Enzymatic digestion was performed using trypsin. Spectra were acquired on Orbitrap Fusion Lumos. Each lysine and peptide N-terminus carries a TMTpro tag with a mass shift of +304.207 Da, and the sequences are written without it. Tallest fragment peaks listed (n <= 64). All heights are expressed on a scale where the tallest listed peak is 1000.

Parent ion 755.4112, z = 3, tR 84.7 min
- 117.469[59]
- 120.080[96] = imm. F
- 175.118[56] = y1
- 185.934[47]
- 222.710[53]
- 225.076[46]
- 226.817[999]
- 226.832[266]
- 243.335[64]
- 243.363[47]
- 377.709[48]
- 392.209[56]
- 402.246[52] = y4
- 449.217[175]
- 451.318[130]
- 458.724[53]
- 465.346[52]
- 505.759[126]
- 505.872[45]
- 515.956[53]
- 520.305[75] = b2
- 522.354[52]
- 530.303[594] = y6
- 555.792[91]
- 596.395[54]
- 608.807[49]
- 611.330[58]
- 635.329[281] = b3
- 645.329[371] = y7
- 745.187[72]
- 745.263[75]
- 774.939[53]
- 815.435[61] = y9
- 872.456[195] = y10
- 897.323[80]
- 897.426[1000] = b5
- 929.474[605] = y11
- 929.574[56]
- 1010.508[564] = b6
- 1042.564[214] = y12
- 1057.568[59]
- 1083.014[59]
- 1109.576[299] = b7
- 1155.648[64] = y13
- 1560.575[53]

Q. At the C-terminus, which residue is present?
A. R, that is, arginine.

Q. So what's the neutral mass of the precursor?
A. 2263.212 Da, from (m/z − 1.00728) × 3.

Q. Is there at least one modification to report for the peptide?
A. Yes, it is modified: deamidation on N14.

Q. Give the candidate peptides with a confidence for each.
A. SQDFDLVIIGGGIN[Deamidated]GAGVAR
P(correct): 99%

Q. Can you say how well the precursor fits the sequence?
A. The calculated m/z equals 755.4117; accordingly, the error equals -0.7 ppm.

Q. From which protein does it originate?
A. Glycerol-3-phosphate dehydrogenase (glpD, Q6MR87), residues 18 to 37.